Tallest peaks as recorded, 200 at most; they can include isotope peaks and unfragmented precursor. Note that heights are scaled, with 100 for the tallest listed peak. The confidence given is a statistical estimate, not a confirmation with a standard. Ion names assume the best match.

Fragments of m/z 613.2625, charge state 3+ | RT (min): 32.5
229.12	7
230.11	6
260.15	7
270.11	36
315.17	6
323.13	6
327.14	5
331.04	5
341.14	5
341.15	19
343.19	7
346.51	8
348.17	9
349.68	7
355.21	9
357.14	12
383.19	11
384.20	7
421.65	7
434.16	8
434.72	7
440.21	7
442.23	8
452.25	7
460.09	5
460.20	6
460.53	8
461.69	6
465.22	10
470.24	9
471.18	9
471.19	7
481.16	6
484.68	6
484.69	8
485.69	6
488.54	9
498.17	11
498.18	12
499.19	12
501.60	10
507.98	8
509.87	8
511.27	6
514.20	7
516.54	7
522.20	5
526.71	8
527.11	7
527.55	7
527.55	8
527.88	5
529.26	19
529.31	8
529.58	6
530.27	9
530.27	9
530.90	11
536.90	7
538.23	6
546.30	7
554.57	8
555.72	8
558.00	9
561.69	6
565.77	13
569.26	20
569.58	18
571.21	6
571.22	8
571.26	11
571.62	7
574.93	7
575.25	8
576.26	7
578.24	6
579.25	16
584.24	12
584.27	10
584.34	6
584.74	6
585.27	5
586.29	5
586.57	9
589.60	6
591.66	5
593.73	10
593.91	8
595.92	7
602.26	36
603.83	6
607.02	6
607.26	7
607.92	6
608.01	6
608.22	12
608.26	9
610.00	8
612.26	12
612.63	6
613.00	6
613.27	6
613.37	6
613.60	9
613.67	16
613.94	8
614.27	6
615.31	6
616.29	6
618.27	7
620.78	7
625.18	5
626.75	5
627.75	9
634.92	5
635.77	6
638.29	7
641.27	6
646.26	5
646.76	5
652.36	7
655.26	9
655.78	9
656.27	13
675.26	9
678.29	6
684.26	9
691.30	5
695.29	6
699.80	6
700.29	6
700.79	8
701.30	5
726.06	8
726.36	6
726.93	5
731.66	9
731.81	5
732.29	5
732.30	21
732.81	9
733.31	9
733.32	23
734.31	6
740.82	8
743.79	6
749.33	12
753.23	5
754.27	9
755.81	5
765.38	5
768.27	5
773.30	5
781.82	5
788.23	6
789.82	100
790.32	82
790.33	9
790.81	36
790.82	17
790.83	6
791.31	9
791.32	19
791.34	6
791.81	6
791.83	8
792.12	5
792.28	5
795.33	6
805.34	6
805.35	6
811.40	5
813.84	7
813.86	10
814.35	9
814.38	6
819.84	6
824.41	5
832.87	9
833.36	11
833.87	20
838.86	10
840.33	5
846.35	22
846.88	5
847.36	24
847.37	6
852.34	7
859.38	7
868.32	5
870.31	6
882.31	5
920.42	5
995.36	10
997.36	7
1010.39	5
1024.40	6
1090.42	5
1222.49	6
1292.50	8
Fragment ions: 602.26 -> b10(2+), 847.36 -> y9 iso1, 846.35 -> y9, 341.15 -> b3, 749.33 -> y14(2+), 584.27 -> b5, 814.35 -> y15(2+) iso1, 740.82 -> y14-NH3(2+), 813.84 -> y15(2+), 607.26 -> precursor-H2O(3+), 323.13 -> b3-H2O, 695.29 -> b12(2+), 805.34 -> y15-NH3(2+), 578.24 -> y6, 732.29 -> y8-NH3
Matches:
* NPERSM[Oxidation]NFPNGEGASSQ [90%]
Mods: oxidation on M6 | Molecular formula: C73H112N24O30S | Precursor mass error: -2.2 ppm | Bond coverage: 7 of 16 | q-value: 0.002 | Source protein: Serine protease inhibitor A3G (Serpina3g, Q5I2A0) | Position in protein: 406-422 | Observed mass: 1836.766 Da | Order not fixed by the main ion series: N1-P2, R4-S5, M6-F8, P9-N10, G13-Q17

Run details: The biological material was derived from Mus musculus. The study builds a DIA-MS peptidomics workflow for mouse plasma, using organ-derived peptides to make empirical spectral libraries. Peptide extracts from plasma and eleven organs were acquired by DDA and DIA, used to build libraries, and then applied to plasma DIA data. No protease was added before measurement. Mass spectrometer used: timsTOF HT.